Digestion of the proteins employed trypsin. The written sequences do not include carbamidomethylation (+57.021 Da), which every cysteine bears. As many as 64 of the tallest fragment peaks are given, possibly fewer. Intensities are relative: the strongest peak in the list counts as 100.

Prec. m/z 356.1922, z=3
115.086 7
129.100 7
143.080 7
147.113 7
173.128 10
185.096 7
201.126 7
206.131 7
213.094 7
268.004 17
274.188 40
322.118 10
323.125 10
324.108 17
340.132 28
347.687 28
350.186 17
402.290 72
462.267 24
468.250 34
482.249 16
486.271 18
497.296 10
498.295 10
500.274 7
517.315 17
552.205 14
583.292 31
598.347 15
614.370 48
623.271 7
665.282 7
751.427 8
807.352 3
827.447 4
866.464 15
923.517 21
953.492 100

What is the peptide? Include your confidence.
LSDHPDVRK
Posterior probability: 99%

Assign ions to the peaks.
[(147.113, "y_1"), (173.128, "a_2"), (201.126, "b_2"), (322.118, "SDH-H2O internal"), (340.132, "SDH internal"), (350.186, "precursor-H2O^3"), (402.290, "y_3"), (468.250, "y_8-H2O^2"), (517.315, "y_4"), (614.370, "y_5"), (665.282, "b_6"), (751.427, "y_6"), (866.464, "y_7"), (953.492, "y_8")]